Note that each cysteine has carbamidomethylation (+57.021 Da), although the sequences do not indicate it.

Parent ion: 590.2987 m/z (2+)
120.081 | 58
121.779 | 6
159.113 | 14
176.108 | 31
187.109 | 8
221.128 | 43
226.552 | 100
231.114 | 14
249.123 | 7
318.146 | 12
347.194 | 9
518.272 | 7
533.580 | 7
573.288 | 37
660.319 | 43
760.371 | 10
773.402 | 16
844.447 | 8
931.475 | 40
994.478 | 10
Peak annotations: y3 +AEK = 347.194; y5 +PE = 573.288; y6 +S = 660.319; y7 +L = 773.402; y8 +A = 844.447; y9 +S = 931.475; b2 +FT = 249.123; b2-H2O = 231.114; b3-H2O = 318.146; a2 = 221.128; immonium F = 120.081
Top hit: FTSALSPEAEK - near certain
Modifications: none
Elemental formula: C52H82N12O19
Theoretical neutral mass: 1178.5819 Da
Intensity explained: 60%
Bond coverage: 6 of 10
Organism: Fervidobacterium gondwanense
Neutral mass: 1178.583 Da
Residues the ladder does not order: F1-T2, P7-E8, A9-K11

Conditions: Species sampled: Fervidobacterium gondwanense DSM 13020. Sample conditions: strain: DSM 13020; genome: CP126501. Proteins were proteolysed with trypsin. Instrument for these spectra: Orbitrap Exploris 480.